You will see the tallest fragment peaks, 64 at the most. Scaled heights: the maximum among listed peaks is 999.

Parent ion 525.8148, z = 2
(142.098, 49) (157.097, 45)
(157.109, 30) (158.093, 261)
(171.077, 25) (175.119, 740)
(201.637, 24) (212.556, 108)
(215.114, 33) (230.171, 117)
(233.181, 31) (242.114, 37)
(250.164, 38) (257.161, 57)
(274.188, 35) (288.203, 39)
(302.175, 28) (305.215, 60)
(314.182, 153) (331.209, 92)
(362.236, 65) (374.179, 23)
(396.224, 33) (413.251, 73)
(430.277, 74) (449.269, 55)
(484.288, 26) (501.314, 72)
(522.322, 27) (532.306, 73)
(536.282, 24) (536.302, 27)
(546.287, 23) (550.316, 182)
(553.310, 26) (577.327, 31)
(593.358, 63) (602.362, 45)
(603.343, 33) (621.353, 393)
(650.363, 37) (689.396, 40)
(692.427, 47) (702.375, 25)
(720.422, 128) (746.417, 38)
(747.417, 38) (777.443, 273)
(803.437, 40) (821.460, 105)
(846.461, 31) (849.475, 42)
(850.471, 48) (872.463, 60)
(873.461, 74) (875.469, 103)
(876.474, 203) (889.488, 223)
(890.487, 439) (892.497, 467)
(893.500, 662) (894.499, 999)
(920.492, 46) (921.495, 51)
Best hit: (tmtpro)-GSTAVGVR
Probability correct: 99%
Competing matches: none
Modifications: a TMTpro tag on the N-terminus
Elemental formula: C38[13C]7H80N12[15N]2O14
Calculated monoisotopic mass: 1049.6154 Da
Error: -0.3 ppm
Explained intensity: 41%
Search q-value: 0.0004
Observed mass: 1049.615 Da
Fragment ions: 175.119 = y(1); 274.188 = y(2); 331.209 = y(3); 430.277 = y(4); 501.314 = y(5); 602.362 = y(6); 689.396 = y(7); 362.236 = b(1); 449.269 = b(2); 550.316 = b(3); 621.353 = b(4); 720.422 = b(5); 777.443 = b(6); 157.109 = y(1)-H2O; 158.093 = y(1)-NH3; 257.161 = y(2)-NH3; 314.182 = y(3)-NH3; 413.251 = y(4)-NH3; 484.288 = y(5)-NH3; 532.306 = b(3)-H2O; 603.343 = b(4)-H2O; 522.322 = a(3); 593.358 = a(4); 692.427 = a(5); 305.215 = tag ion

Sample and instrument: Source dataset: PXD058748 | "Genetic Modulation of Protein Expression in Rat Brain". Sample origin: Rattus norvegicus. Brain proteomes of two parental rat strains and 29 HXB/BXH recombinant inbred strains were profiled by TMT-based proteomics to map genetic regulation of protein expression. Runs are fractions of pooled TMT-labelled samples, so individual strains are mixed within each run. Sample details: material: whole brain. Peptides were generated by digestion with trypsin. Instrument: Orbitrap Fusion, HCD.